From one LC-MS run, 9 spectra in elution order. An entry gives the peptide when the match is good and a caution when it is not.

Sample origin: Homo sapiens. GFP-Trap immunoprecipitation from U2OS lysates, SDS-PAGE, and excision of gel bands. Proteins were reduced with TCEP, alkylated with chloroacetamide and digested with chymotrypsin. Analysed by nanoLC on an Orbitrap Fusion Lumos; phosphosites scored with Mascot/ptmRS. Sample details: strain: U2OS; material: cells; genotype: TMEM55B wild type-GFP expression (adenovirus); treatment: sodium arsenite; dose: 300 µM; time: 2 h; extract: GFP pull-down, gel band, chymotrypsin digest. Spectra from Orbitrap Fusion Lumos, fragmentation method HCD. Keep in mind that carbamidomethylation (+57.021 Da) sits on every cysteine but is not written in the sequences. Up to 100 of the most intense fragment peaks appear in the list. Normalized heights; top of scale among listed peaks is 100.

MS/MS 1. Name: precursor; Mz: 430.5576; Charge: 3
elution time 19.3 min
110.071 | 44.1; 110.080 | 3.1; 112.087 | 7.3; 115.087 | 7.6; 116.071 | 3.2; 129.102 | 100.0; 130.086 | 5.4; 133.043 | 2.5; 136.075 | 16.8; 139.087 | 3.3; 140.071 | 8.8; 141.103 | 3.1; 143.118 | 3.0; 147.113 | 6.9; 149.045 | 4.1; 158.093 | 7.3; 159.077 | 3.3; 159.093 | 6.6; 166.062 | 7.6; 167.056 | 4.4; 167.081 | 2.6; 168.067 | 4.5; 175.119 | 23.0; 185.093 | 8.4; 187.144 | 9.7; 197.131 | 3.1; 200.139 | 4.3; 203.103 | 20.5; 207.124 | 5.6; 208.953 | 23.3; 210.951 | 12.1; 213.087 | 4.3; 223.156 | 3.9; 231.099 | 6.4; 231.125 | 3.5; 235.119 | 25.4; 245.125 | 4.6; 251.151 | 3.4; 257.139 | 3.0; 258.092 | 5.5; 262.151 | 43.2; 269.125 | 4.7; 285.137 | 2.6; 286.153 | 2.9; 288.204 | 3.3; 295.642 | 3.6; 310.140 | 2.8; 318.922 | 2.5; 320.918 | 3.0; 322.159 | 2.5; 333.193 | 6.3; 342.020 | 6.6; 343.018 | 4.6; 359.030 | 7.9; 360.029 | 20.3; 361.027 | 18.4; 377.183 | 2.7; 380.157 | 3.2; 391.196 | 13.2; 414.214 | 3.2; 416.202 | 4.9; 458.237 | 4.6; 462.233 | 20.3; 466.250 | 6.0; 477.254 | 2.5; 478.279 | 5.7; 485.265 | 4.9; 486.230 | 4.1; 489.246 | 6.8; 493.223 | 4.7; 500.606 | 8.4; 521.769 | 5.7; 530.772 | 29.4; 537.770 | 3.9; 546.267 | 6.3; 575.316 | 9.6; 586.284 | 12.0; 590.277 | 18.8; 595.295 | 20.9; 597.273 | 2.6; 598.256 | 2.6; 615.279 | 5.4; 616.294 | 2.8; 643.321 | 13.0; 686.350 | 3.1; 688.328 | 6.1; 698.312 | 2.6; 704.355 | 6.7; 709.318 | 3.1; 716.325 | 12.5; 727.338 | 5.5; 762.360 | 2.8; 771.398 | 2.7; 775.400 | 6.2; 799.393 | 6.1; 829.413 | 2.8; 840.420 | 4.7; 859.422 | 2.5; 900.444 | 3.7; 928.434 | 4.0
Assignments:
y1 147.113
y2 333.193
y3 493.223
y4 590.277
y4++ 295.642
y5 727.338
y6 840.420
y7++ 489.246
y8++ 537.770
y1-H2O 129.102
y1-NH3 130.086
H immonium 110.071
C(cam) immonium 133.043
W immonium 159.093
Putative peptide: SKPHIHPCWK (highly likely)
Mods: only the fixed ones; Theoretical neutral mass: 1288.6499 Da; Intensity explained: 25%; Protein's organism: Homo sapiens; Precursor neutral mass: 1288.651 Da; Residues whose order the peaks leave open: S1-K2

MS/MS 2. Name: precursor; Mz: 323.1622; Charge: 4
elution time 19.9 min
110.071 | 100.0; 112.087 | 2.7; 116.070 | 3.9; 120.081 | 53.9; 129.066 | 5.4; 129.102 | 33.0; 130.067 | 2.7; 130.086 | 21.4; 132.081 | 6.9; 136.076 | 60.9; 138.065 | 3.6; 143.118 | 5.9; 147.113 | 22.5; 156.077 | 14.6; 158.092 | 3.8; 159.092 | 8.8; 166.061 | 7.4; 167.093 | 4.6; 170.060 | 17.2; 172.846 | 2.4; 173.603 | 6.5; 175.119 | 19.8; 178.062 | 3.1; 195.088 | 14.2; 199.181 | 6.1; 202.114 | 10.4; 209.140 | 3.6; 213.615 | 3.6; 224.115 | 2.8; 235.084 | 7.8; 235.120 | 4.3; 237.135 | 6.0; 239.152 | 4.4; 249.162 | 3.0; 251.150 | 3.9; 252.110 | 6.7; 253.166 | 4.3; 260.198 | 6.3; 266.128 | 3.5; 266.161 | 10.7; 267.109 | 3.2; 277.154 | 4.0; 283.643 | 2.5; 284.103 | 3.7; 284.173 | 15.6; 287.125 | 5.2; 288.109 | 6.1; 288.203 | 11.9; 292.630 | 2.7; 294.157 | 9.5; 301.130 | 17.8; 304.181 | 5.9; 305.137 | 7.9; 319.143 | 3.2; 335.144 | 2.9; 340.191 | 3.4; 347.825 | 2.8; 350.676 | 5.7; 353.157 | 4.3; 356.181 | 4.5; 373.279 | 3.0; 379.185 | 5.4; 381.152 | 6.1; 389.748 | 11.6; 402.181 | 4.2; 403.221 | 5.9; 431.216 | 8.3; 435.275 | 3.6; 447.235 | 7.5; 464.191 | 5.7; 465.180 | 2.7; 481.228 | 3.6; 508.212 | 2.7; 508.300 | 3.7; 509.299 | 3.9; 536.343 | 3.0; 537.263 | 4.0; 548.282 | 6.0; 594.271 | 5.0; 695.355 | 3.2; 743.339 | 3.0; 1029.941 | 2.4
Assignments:
y1 147.113
y2 284.173
y3 447.235
y4 548.282
y5 695.355
y7++ 481.228
y1-H2O 129.102
y1-NH3 130.086
y2-H2O 266.161
y4-NH3++ 266.128
int NH-CO 224.115
int NH 252.110
int HE 267.109
int YH 301.130
int TNH-H2O 335.144
int TNH 353.157
int NHE 381.152
int TYH 402.181
H immonium 110.071
F immonium 120.081
Y immonium 136.076
Putative peptide: LTNHEFTYHK (almost certain)
Mods: none; Theoretical neutral mass: 1288.6200 Da; Intensity explained: 53%; Protein's organism: Homo sapiens; Precursor neutral mass: 1288.620 Da; Residues whose order the peaks leave open: L1-N3, H4-E5

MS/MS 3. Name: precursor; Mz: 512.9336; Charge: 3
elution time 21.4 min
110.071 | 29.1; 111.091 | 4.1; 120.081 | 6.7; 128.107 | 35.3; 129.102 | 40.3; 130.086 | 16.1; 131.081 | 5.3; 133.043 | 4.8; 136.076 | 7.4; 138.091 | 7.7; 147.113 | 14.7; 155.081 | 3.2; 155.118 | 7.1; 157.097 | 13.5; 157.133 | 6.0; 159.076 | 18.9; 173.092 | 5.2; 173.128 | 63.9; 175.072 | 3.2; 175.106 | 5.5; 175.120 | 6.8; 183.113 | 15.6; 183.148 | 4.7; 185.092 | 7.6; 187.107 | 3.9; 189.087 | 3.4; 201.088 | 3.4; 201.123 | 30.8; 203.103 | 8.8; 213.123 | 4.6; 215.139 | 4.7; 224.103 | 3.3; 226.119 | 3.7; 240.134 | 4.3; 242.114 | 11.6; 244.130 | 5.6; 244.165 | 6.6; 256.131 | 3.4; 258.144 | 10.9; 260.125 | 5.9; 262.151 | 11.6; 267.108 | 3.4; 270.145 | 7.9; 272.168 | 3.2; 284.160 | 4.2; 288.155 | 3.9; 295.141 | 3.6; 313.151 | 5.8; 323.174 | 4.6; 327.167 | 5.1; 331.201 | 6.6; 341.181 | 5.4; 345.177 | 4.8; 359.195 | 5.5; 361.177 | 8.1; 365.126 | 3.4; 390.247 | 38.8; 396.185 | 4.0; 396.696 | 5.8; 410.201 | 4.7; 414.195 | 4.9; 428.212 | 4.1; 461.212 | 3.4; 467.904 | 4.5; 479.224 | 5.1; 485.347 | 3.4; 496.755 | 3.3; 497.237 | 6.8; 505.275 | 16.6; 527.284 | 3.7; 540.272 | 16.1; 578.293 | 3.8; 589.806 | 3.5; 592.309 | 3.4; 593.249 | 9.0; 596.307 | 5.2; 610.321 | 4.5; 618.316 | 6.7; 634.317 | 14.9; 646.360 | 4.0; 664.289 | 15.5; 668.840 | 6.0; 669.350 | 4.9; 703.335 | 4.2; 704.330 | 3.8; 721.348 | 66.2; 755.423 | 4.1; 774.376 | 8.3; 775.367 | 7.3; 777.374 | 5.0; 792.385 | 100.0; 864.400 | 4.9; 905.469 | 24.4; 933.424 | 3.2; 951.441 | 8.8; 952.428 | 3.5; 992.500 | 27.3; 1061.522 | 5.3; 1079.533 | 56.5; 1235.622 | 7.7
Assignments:
y1 147.113
y3 390.247
y4 505.275
y5 634.317
y6 721.348
y6++ 361.177
y7 792.385
y7++ 396.696
y8 905.469
y9 992.500
y9++ 496.755
y10 1079.533
y10++ 540.272
y11++ 589.806
y12 1235.622
y12++ 618.316
y13++ 668.840
b2 201.123
b4 359.195
y1-H2O 129.102
y1-NH3 130.086
y6-H2O 703.335
y7-H2O 774.376
y10-H2O 1061.522
b2-H2O 183.113
b3-H2O 284.160
b4-H2O 341.181
b6-H2O 527.284
a2 173.128
int TG-CO 131.081
int GV 157.097
int TG 159.076
int SS 175.072
int TT-CO 175.106
int TT-H2O 185.092
int VS 187.107
int TT 203.103
int GVS-H2O 226.119
int TGV-H2O 240.134
int TTG-H2O 242.114
int GVS 244.130
int TGV 258.144
int TTG 260.125
int SSI-H2O 270.145
int SSI 288.155
int TGVS 345.177
Putative peptide: VTTGVSSIASEDSRK (almost certain)
Mods: none; Theoretical neutral mass: 1535.7791 Da; Intensity explained: 69%; Protein's organism: Homo sapiens; Precursor neutral mass: 1535.779 Da; Residues whose order the peaks leave open: V1-T2, S13-R14

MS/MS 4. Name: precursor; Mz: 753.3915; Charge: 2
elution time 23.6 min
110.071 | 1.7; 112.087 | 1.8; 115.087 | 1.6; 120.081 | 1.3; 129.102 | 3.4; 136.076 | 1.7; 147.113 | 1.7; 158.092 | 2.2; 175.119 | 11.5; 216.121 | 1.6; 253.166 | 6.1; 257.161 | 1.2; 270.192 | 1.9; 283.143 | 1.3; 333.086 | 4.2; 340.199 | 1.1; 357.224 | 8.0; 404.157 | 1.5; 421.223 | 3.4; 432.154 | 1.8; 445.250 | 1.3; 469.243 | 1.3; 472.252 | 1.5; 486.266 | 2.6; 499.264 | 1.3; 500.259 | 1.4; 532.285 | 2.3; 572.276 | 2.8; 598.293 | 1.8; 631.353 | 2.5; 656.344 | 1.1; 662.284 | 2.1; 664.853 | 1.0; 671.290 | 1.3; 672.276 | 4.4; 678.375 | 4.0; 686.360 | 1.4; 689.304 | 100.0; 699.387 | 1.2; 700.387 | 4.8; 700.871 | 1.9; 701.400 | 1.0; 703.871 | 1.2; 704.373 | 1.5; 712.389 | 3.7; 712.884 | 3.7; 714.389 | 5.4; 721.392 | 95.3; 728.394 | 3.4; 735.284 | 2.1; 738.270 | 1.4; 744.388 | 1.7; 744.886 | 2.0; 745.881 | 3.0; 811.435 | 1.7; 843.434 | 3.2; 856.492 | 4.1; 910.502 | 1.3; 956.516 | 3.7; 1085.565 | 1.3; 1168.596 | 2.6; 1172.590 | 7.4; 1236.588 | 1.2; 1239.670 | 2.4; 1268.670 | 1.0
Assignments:
y1 175.119
y4 445.250
y5 532.285
y6 631.353
y11 1236.588
b2 270.192
b3 357.224
b4 486.266
b6 728.394
y1-NH3 158.092
y2-NH3 257.161
y7-CH4SO 714.389
y8-CH4SO 843.434
y9-CH4SO 956.516
y10-CH4SO 1085.565
y11-CH4SO 1172.590
b2-NH3 253.166
b3-NH3 340.199
b4-NH3 469.243
b7-CH4SO 811.435
b8-CH4SO 910.502
b11-CH4SO 1168.596
prec-CH4SO++ 721.392
prec-H2O++ 744.388
R-NH3 immonium 112.087
prec-H2O++ isotope 744.886
Putative peptide: LRSELEM(+15.99)VSGNVR (highly likely)
Mods: oxidation on M7; Theoretical neutral mass: 1504.7668 Da; Intensity explained: 49%; Protein's organism: Homo sapiens; Precursor neutral mass: 1504.768 Da; Residues whose order the peaks leave open: L1-R2, L5-E6, G10-V12

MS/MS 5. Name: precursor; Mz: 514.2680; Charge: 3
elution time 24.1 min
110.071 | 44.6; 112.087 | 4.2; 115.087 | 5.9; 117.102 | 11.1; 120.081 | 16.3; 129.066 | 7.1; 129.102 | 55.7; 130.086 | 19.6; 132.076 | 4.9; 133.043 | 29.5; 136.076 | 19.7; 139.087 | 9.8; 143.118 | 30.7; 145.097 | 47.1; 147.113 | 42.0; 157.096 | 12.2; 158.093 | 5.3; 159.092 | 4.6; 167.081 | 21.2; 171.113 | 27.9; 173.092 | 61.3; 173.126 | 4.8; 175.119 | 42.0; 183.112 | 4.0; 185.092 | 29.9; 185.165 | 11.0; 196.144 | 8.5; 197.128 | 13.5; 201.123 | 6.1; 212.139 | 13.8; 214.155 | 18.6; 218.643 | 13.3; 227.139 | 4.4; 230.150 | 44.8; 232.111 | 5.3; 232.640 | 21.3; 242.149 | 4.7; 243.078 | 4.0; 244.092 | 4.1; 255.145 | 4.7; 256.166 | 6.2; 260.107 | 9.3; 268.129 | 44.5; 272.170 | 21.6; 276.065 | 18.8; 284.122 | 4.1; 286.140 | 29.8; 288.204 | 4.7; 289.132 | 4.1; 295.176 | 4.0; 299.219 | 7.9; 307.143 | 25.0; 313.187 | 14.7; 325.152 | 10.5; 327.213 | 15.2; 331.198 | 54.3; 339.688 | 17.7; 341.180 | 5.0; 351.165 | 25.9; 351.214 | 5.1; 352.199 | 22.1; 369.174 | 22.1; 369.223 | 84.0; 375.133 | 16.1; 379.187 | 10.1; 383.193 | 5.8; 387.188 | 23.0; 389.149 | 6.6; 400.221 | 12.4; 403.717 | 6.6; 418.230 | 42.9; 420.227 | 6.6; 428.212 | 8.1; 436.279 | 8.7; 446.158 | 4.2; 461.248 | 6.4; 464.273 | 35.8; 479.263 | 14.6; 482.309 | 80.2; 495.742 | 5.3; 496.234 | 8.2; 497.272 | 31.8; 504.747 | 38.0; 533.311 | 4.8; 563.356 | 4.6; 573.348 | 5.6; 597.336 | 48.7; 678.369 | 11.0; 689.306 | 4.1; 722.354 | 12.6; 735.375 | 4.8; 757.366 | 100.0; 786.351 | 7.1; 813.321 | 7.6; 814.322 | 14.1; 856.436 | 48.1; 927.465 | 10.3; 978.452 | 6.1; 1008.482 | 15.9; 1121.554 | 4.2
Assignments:
y1 147.113
y2 307.143
y3 420.227
y4 533.311
y6 735.375
y8 978.452
b3 327.213
b4 464.273
b4++ 232.640
b6 678.369
b6++ 339.688
b7++ 403.717
b9 1008.482
b9++ 504.747
y1-H2O 129.102
y1-NH3 130.086
y2-H2O 289.132
b9-H2O++ 495.742
b9-NH3++ 496.234
a3 299.219
a4 436.279
H immonium 110.071
R-NH3 immonium 112.087
C(cam) immonium 133.043
Putative peptide: RGIHVDQSDLLCK (almost certain)
Mods: only the fixed ones; Theoretical neutral mass: 1539.7828 Da; Intensity explained: 23%; Protein's organism: Homo sapiens; Precursor neutral mass: 1539.782 Da; Residues whose order the peaks leave open: R1-I3, S8-D9
Probable second peptide in the scan: TAVCDIPPR [z=2] - b2 173.092, y1 175.119, y2 272.170, y3 369.223, y4 482.309, y5 597.336, y6 757.366, y7 856.436

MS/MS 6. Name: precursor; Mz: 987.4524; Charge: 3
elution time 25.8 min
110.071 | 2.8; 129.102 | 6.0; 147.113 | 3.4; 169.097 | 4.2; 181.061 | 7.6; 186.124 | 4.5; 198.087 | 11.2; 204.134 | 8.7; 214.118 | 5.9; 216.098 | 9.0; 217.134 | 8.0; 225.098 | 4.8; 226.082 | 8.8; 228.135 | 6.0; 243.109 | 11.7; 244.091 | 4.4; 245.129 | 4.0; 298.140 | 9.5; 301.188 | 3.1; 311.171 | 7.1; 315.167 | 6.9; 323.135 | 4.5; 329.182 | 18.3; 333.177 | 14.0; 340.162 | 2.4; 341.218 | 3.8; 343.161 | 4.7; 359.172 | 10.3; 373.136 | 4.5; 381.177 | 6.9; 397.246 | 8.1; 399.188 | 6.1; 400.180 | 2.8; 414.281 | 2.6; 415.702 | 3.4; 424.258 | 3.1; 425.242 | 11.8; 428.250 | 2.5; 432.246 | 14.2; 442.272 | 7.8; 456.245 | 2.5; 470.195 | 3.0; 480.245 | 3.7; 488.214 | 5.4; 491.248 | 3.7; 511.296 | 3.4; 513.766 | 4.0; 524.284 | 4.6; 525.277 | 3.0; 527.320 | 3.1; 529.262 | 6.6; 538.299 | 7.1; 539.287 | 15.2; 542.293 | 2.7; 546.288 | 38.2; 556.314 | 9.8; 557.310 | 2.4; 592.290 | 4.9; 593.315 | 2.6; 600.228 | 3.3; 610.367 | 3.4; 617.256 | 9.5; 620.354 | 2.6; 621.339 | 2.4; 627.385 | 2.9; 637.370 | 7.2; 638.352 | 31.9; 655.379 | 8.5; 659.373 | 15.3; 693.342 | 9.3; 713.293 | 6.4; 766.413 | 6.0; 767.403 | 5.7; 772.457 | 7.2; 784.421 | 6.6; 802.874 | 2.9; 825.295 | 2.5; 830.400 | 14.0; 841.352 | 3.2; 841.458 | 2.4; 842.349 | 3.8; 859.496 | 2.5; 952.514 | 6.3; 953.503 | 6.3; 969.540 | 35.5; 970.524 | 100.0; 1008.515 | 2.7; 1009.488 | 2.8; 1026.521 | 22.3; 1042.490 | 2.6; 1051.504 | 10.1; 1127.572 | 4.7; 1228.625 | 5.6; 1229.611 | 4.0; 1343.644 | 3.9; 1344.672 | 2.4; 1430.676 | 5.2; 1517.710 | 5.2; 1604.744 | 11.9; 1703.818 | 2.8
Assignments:
y1 147.113
y4 491.248
y5 592.290
y6 693.342
y7 830.400
y7++ 415.702
y9 1026.521
y9++ 513.766
y10 1127.572
y11 1228.625
y12 1343.644
y13 1430.676
y14 1517.710
y15 1604.744
y15++ 802.874
y16 1703.818
y20++ 1051.504
b2 243.109
b3 340.162
y1-H2O 129.102
y9-H2O 1008.515
y9-NH3 1009.488
y20-H2O++ 1042.490
b2-H2O 225.098
b2-NH3 226.082
b3-NH3 323.135
b6-NH3 713.293
b7-H2O 841.352
int EPA 298.140
int NPF 359.172
int NEE 373.136
int PAET 399.188
int PFNE 488.214
int PFNEE 617.256
H immonium 110.071
Putative peptide: QNPFNEEPAETVSSSDTTPVHTTSQEK (almost certain)
Mods: none; Theoretical neutral mass: 2959.3319 Da; Intensity explained: 28%; Protein's organism: Homo sapiens; Precursor neutral mass: 2959.335 Da; Residues whose order the peaks leave open: Q1-N2, F4-E7, P8-T11, P19-V20, S24-E26

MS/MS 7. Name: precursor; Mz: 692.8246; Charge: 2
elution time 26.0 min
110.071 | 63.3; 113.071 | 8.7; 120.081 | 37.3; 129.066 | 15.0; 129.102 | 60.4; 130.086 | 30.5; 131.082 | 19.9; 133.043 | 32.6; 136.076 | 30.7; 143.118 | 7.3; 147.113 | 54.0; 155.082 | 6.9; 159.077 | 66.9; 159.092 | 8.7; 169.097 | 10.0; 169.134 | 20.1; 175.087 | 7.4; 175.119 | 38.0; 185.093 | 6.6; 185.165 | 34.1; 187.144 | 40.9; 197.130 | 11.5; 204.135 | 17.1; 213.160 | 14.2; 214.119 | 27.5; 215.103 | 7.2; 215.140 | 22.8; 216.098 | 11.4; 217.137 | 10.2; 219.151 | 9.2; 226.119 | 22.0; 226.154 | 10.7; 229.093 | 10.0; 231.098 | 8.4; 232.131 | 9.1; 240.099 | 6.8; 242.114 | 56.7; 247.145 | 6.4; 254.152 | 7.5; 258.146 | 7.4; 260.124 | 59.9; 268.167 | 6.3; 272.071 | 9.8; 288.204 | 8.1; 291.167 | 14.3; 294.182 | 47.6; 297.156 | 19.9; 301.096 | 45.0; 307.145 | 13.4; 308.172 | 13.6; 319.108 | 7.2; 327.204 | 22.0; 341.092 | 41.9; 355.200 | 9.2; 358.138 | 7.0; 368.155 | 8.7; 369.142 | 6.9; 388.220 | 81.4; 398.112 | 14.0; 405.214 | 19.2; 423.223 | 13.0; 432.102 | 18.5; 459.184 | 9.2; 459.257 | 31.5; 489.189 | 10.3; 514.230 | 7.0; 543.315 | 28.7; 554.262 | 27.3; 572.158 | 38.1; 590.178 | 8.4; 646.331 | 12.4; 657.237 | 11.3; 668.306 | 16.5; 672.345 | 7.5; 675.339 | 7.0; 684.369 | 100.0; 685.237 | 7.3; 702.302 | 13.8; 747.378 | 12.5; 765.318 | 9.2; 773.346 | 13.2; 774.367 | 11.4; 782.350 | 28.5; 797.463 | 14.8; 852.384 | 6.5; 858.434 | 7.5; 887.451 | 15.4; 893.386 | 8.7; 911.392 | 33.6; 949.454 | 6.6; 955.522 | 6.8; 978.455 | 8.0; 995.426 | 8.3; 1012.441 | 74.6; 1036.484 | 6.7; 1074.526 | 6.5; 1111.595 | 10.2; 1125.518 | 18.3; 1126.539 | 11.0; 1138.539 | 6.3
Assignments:
y1 147.113
y2 294.182
y3 423.223
y4 554.262
y5 668.306
y6 782.350
y7 911.392
y8 1012.441
y9 1125.518
b2 159.077
b3 260.124
y1-H2O 129.102
y1-NH3 130.086
y3-H2O 405.214
y6-NH3 765.318
y7-H2O 893.386
b3-H2O 242.114
b4-H2O 355.200
a2 131.082
a3 232.131
int ENN 358.138
int TENN 459.184
F immonium 120.081
Putative peptide: TGTLTENNMEFK (almost certain)
Mods: none; Theoretical neutral mass: 1383.6340 Da; Intensity explained: 35%; Protein's organism: Homo sapiens; Precursor neutral mass: 1383.635 Da; Residues whose order the peaks leave open: T1-G2

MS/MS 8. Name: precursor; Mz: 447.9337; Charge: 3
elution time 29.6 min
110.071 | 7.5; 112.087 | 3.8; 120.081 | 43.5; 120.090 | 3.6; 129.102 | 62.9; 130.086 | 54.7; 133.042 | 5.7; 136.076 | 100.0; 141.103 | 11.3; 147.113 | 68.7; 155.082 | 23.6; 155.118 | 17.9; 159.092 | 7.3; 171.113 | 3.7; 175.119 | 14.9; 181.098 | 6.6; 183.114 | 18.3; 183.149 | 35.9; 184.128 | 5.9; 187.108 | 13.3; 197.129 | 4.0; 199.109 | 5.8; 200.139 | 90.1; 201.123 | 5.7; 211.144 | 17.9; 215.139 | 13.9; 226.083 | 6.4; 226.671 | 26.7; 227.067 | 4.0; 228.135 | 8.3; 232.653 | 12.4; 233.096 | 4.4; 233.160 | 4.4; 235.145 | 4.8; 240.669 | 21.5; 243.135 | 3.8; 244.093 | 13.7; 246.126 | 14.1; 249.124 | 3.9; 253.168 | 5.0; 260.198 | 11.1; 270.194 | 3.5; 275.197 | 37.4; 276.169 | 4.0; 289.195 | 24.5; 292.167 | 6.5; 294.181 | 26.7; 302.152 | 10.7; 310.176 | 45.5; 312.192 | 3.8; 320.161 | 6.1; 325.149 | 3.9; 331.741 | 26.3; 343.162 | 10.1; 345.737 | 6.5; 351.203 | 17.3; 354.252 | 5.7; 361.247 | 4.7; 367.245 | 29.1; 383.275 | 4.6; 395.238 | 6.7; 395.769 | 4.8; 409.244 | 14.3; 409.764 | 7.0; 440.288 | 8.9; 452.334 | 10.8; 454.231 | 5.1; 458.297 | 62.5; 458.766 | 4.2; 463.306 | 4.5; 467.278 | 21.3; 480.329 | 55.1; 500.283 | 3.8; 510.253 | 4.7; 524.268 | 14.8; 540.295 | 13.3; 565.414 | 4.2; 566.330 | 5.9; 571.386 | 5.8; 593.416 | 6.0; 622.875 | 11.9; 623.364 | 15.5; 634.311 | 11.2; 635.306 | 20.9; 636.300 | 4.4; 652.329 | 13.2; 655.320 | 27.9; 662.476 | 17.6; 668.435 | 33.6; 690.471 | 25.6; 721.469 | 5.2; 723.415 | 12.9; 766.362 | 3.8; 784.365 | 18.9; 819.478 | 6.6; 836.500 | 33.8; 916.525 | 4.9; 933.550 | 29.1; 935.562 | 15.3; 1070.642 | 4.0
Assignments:
y1 147.113
b2 215.139
b7++ 409.244
y1-H2O 129.102
y1-NH3 130.086
b2-H2O 197.129
R-NH3 immonium 112.087
Y immonium 136.076
Putative peptide: LTYLRGIYSKK (about even); else KLTYLRGIYSK (less likely); else KLTYLRGISYK (less likely)
Precursor neutral mass: 1340.779 Da

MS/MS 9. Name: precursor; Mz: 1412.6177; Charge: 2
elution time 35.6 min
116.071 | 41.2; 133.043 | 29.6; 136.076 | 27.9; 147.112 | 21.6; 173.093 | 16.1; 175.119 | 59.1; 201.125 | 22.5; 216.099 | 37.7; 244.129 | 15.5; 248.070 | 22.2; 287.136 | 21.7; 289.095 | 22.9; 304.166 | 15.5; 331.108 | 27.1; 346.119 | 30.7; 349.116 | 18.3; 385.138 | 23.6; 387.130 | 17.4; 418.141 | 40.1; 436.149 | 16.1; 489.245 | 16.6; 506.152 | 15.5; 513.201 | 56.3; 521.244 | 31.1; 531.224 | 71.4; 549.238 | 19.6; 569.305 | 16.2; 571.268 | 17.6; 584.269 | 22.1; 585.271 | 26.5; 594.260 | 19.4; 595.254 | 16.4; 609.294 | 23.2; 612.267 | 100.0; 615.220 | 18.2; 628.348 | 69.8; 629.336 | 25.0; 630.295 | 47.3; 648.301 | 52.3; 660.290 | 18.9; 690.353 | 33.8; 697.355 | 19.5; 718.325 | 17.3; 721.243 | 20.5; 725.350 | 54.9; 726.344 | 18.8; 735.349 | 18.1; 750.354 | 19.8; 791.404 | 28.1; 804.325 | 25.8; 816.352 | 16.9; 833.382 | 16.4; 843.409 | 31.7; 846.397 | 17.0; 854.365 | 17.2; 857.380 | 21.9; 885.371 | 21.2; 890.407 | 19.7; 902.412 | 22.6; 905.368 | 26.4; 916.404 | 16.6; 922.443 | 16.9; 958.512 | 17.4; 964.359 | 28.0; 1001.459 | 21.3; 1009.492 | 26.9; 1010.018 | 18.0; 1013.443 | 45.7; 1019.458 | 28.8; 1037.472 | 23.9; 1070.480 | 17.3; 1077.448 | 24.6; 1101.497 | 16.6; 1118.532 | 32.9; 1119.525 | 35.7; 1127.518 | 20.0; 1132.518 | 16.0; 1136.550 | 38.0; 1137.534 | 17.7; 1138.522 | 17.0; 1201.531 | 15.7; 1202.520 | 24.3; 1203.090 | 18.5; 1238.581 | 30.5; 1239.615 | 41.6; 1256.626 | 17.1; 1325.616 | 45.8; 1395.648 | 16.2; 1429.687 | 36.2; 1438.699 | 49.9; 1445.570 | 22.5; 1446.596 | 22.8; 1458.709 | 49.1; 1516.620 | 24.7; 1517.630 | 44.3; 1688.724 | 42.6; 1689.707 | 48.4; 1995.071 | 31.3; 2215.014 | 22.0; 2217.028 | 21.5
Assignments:
y1 116.071
y2 173.093
y3 244.129
y8 804.325
y9 964.359
y10 1077.448
y16 1688.724
b2 248.070
b3 349.116
b4 436.149
b5 549.238
b6 648.301
b8 833.382
b9 890.407
b10 1037.472
b11 1136.550
b3-H2O 331.108
b4-H2O 418.141
b5-H2O 531.224
b6-H2O 630.295
b8-NH3 816.352
b10-H2O 1019.458
b11-H2O 1118.532
b11-NH3 1119.525
a1 133.043
int SQA 287.136
int GFV 304.166
int CQG 346.119
int PDGD 385.138
int CQGC 506.152
Putative peptide: CSTSLVGQGFVPDGDQVLCQGCSQAGP (almost certain)
Mods: only the fixed ones; Theoretical neutral mass: 2823.2262 Da; Intensity explained: 31%; Protein's organism: Homo sapiens; Precursor neutral mass: 2823.221 Da; Residues whose order the peaks leave open: C1-S2, G7-Q8, P12-V17, Q20-Q24